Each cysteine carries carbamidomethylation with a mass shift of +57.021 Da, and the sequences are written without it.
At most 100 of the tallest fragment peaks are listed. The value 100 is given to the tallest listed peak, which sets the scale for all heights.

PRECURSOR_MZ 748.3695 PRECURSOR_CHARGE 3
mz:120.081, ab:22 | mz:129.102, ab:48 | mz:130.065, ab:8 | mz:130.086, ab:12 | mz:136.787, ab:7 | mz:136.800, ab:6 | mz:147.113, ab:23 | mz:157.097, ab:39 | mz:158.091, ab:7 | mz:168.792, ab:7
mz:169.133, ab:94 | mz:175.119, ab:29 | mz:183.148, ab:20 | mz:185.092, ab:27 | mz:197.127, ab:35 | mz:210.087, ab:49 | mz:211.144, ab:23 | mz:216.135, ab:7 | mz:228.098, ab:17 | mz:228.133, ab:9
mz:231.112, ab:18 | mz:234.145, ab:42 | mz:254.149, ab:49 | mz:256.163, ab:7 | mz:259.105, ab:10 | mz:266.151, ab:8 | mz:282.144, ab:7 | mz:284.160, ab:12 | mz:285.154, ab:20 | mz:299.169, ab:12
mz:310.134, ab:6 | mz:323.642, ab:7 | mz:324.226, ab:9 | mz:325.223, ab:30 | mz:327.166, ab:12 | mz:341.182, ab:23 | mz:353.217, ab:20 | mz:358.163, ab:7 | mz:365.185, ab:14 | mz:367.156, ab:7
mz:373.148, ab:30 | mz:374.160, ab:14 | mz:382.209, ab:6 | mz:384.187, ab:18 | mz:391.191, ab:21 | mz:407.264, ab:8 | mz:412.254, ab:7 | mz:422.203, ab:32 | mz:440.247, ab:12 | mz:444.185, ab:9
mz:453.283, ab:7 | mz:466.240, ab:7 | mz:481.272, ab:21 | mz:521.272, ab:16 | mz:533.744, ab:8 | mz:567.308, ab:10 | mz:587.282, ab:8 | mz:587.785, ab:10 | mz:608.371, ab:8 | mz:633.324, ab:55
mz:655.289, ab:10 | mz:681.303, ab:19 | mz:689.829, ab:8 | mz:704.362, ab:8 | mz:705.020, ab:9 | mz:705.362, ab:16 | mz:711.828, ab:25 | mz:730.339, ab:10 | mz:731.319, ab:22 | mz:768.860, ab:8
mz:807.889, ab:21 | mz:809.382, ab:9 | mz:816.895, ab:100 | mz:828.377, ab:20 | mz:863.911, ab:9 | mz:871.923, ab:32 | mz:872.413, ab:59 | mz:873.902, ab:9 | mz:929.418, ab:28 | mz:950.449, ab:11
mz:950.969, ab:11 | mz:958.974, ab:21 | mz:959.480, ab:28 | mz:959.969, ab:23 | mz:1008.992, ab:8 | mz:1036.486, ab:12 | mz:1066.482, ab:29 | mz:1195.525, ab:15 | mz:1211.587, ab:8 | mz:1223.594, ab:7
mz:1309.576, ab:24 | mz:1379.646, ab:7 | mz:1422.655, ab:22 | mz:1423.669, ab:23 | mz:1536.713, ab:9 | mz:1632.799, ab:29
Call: (carb)-SPVGVQPILNEHTFCVGMSK - highly likely, 90%
Modified residues: carbamylation on the N-terminus
Formula: C97H155N27O30S2
Theoretical neutral mass: 2242.0875 Da
Explained intensity: 65%
Cleavages seen: 17 of 19
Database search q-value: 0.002
Protein match: Haptoglobin-related protein (HPR, P00739)
Location: 268-287
Protein's organism: Homo sapiens
Neutral mass: 2242.087 Da
Identified fragments:
816.895,y14 2+
169.133,int. PV-CO
872.413,y15-NH3 2+
210.087,b2-H2O
254.149,int. PVG
129.102,y1-H2O
234.145,y2
157.097,int. VG
197.127,int. PV
422.203,y4
871.923,y15-H2O 2+
1632.799,y14
1066.482,y9
929.418,y8
959.480,y17 2+ isotope
711.828,y12 2+
1309.576,y11
147.113,y1
211.144,int. PI
1423.669,y12 isotope
1422.655,y12
120.081,Imm-F
807.889,y14-H2O 2+
958.974,y17 2+
183.148,int. PI-CO
353.217,int. PVGV
828.377,y7
285.154,int. GVQ
681.303,y6
384.187,b4
228.098,b2
521.272,y5
1195.525,y10
365.185,y3
130.086,y1-NH3
299.169,a3
327.166,b3
950.449,y17-NH3 2+
655.289,y11 2+
228.133,int. VQ
324.226,int. PIL
705.020,y19 3+
533.744,y9 2+
256.163,int. VGV
216.135,y2-H2O
382.209,int. GVQP

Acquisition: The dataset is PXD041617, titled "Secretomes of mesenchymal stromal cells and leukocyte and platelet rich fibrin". Organism: Homo sapiens. Protease used: trypsin. Which instrument and fragmentation? LTQ Orbitrap Elite and HCD.